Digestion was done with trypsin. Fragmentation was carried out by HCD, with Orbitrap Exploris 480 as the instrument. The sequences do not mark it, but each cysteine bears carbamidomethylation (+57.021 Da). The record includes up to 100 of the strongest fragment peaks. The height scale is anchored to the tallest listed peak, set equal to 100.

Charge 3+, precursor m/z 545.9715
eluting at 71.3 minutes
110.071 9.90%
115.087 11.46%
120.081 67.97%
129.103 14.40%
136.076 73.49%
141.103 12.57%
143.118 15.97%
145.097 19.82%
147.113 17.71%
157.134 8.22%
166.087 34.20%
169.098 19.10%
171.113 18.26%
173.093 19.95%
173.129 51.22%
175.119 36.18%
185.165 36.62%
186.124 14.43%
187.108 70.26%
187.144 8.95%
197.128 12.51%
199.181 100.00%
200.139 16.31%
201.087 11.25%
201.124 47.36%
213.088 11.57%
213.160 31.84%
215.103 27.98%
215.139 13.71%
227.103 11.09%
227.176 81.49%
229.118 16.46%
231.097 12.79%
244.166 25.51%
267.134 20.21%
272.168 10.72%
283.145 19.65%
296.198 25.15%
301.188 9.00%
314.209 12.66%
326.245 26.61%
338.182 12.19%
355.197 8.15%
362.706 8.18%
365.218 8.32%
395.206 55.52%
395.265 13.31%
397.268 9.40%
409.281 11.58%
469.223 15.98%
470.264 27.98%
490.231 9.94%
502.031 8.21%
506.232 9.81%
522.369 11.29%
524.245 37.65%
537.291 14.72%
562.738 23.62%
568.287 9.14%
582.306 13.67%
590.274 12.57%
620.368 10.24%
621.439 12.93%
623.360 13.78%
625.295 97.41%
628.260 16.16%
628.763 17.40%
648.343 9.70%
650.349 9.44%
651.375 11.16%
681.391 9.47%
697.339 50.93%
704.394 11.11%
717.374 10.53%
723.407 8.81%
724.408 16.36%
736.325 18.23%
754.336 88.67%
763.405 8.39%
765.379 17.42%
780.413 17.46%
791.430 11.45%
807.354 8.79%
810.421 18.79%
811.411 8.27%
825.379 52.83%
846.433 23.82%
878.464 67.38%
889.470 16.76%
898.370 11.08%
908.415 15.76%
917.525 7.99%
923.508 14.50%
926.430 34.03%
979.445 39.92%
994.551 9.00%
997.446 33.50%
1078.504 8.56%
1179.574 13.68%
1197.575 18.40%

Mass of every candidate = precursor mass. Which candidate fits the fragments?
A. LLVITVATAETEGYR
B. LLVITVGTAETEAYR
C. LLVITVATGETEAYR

A

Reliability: high
Explained peaks:
199.18 a2
625.30 y5
754.34 y6
227.18 b2
136.08 immonium Y
395.21 y3
825.38 y7
979.45 y9-H2O
524.25 y4
175.12 y1
926.43 y8
997.45 y9
326.25 b3
296.20 internal VIT-H2O
1197.58 y11
736.33 y6-H2O
908.42 y8-H2O
1179.57 y11-H2O
621.44 b6-H2O
314.21 internal VIT
338.18 y2
522.37 b5-H2O
490.23 y9-H2O^2
506.23 y4-H2O
807.35 y7-H2O
1078.50 y10-H2O